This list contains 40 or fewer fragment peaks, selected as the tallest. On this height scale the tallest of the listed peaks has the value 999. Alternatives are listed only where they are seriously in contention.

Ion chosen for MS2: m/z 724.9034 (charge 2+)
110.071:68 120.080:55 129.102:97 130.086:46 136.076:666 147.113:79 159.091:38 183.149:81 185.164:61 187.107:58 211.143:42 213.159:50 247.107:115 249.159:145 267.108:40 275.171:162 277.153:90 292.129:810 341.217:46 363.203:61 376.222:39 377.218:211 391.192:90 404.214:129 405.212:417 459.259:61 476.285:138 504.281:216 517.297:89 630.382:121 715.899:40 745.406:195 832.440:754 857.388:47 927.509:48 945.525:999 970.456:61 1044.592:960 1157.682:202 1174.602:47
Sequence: YIQVLSDLLEGAK (prob. 0.99)
Molecular formula: C66H109N15O21 | Monoisotopic mass: 1447.7922 Da | Explained intensity: 75% | Cleavages seen: 10 of 12 | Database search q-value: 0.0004 | Peptide ends: one end was not made by the enzyme | Stretches of unproven order: Y1-I2, G11-A12
Assigned peaks: y1 at 147.113 | y3 at 275.171 | y4 at 404.214 | y5 at 517.297 | y6 at 630.382 | y7 at 745.406 | y8 at 832.440 | y9 at 945.525 | y10 at 1044.592 | b2 at 277.153 | b3 at 405.212 | b4 at 504.281 | y1-H2O at 129.102 | y1-NH3 at 130.086 | y9-H2O at 927.509 | a2 at 249.159 | a3 at 377.218 | a4 at 476.285 | precursor-H2O^2 at 715.899 | int. VL-CO at 185.164 | int. VL at 213.159 | int. IQV at 341.217 | Imm-Y at 136.076

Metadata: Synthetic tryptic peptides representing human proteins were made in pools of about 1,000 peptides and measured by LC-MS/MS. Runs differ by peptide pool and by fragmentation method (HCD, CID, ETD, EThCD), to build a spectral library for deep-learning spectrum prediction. Conditions of this sample: run type: standard; material: synthetic tryptic peptide pool. Acquisition: HCD on Orbitrap Fusion ETD. These are synthetic peptides, not a digest.